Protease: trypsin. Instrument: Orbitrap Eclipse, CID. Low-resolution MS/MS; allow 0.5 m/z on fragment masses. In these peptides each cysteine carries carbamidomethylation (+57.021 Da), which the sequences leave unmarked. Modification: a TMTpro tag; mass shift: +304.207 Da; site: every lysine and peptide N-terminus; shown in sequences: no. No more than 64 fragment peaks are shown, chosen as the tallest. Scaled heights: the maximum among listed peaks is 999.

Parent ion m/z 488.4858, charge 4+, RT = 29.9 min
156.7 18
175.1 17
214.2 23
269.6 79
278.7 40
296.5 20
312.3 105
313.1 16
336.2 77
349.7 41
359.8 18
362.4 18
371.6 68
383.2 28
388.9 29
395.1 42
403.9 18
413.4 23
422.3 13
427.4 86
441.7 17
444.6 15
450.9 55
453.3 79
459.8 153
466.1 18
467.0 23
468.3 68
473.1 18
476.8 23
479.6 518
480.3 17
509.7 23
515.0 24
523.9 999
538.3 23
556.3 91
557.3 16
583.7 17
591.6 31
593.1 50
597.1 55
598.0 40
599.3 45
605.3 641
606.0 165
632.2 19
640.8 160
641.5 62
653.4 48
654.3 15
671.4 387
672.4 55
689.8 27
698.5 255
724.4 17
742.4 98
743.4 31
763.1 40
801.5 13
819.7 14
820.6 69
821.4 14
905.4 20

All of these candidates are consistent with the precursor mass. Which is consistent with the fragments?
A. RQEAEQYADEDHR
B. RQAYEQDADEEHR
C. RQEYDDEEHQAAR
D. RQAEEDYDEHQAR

A, sequence RQEAEQYADEDHR. Matched fragment ions of the b and y series: 23 for A, 7 for B, 5 for C and 6 for D.

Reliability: 99%
Ion assignments: 523.9 -> b6 2+ | 605.3 -> b7 2+ | 671.4 -> y5 | 698.5 -> b9 2+ | 640.8 -> b8 2+ | 459.8 -> b5 2+ | 312.3 -> y2 | 742.4 -> y6 | 556.3 -> y4 | 427.4 -> y3 | 453.3 -> y7 2+ | 336.2 -> y5 2+ | 820.6 -> b11 2+ | 672.4 -> y5 M+1 | 653.4 -> y5-H2O | 278.7 -> y4 2+ | 763.1 -> b10 2+ | 743.4 -> y6 M+1 | 538.3 -> y4-H2O | 214.2 -> y3 2+ | 905.4 -> y7 | 557.3 -> y4 M+1 | 654.3 -> y5-H2O M+1